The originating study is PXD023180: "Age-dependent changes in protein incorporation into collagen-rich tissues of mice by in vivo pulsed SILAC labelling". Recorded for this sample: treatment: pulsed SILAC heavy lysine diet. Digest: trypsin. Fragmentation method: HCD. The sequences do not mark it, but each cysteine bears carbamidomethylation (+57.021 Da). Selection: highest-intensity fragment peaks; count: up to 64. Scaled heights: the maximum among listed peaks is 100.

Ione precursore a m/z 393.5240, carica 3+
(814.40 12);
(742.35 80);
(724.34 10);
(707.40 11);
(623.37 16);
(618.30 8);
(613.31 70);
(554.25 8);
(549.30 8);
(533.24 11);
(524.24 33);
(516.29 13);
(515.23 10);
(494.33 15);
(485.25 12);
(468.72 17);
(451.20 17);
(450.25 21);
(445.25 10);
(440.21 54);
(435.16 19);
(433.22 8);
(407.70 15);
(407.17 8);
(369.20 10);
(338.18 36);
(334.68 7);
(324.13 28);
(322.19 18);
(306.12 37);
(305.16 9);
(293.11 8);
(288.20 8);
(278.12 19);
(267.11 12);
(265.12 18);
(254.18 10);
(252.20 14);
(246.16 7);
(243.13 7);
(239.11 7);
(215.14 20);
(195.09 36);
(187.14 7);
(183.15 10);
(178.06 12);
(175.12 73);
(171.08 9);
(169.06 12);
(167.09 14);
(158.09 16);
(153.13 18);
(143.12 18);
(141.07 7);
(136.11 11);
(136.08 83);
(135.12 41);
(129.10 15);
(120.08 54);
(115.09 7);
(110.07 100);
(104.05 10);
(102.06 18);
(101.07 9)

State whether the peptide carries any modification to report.
No reportable modification.

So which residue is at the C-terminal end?
Arginine [R].

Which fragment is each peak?
175.12 -> y1 | 322.19 -> y2 | 450.25 -> y3 | 613.31 -> y4 | 742.35 -> y5 | 440.21 -> y6(2+) | 468.72 -> y7(2+) | 533.24 -> y8(2+) | 243.13 -> b2 | 158.09 -> y1-NH3 | 305.16 -> y2-NH3 | 433.22 -> y3-NH3 | 724.34 -> y5-H2O | 524.24 -> y8-H2O(2+) | 215.14 -> a2 | 167.09 -> internal-GH-CO | 195.09 -> internal-GH | 239.11 -> internal-HE-CO | 265.12 -> internal-EY-CO | 267.11 -> internal-HE | 293.11 -> internal-EY | 306.12 -> internal-EGH-H2O | 324.13 -> internal-EGH | 101.07 -> imm. Q | 102.06 -> imm. E | 110.07 -> imm. H | 120.08 -> imm. F | 136.08 -> imm. Y

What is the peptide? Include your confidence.
1. IEGHEYQFR - 99%